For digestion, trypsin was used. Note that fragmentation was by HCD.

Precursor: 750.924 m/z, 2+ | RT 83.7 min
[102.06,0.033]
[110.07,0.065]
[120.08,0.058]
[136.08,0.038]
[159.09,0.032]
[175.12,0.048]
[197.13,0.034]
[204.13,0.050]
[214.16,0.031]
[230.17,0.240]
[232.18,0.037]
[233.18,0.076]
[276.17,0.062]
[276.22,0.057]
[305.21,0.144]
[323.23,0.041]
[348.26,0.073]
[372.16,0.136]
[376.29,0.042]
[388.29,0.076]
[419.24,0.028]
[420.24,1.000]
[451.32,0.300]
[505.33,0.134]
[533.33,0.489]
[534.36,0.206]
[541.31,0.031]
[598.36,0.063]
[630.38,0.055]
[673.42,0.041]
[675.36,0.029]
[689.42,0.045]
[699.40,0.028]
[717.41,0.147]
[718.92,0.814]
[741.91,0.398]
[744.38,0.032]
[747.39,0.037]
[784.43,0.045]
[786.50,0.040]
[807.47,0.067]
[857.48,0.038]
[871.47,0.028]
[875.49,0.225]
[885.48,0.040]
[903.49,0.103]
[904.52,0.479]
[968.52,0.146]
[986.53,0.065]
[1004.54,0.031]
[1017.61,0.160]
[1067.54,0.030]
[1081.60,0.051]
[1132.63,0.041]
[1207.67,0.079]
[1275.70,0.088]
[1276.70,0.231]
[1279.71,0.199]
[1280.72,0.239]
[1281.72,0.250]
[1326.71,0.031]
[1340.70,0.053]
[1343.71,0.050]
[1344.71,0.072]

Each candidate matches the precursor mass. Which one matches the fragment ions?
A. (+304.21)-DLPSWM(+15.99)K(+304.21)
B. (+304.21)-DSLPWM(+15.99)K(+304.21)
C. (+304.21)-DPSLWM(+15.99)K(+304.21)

A: (+304.21)-DLPSWM(+15.99)K(+304.21). Matched fragment ions of the b and y series: 12 for A, 8 for B and 8 for C.

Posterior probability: 99%
Fragment matches: 159.09 imm. W, 305.21 cleaved tag, 420.24 b1, 451.32 y1, 505.33 a2, 533.33 b2, 534.36 y2-64, 541.31 y6^2, 598.36 y2, 630.38 b3, 689.42 a4, 699.40 b4-18, 717.41 b4, 718.92 parent-64^2, 741.91 parent-18^2, 784.43 y3, 807.47 y4-64, 871.47 y4, 875.49 a5, 885.48 b5-18, 903.49 b5, 904.52 y5-64, 968.52 y5, 986.53 b6-64, 1017.61 y6-64, 1081.60 y6